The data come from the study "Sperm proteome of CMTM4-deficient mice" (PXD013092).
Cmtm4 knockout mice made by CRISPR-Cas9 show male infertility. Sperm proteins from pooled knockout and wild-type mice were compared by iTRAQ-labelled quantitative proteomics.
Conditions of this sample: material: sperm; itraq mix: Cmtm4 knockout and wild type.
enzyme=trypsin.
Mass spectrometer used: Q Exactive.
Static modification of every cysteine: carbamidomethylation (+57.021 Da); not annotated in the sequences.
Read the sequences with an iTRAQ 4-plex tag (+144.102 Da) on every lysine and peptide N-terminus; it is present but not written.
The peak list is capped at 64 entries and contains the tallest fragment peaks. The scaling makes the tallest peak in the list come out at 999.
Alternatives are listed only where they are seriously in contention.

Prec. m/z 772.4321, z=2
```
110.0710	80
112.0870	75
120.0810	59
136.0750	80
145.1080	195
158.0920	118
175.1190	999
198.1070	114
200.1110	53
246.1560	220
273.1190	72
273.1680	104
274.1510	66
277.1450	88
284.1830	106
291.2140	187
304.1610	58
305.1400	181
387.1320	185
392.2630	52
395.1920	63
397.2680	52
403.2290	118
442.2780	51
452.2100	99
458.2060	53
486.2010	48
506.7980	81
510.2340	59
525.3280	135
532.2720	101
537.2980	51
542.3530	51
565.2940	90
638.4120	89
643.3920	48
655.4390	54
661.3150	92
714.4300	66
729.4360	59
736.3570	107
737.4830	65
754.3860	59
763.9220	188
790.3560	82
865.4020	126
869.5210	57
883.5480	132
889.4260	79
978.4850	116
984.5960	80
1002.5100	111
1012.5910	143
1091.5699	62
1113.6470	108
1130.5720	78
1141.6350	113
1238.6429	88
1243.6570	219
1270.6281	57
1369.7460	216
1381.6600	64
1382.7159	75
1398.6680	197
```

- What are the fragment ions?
  175.1190 -> y1, 403.2290 -> y3, 532.2720 -> y4, 661.3150 -> y5, 790.3560 -> y6, 889.4260 -> y7, 1002.5100 -> y8, 1130.5720 -> y9, 1243.6570 -> y10, 542.3530 -> b3, 655.4390 -> b4, 883.5480 -> b6, 442.2780 -> b6^2+, 1012.5910 -> b7, 506.7980 -> b7^2+, 1141.6350 -> b8, 1369.7460 -> b10, 158.0920 -> y1-17, 273.1190 -> y2-17, 397.2680 -> b2-17, 525.3280 -> b3-17, 638.4120 -> b4-17, 737.4830 -> b5-17, 984.5960 -> a7, 763.9220 -> prec-17^2+, 112.0870 -> Imm-R-17, 145.1080 -> cleaved tag

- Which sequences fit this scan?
  RIQLVEEELDR (confidence 99%)

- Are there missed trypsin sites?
  The missed-cleavage count is 1, with no cut after R1.

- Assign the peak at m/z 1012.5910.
  The annotation at m/z 1012.5910 is b7, which stands for the first 7 residues (RIQLVEE), charge 1+.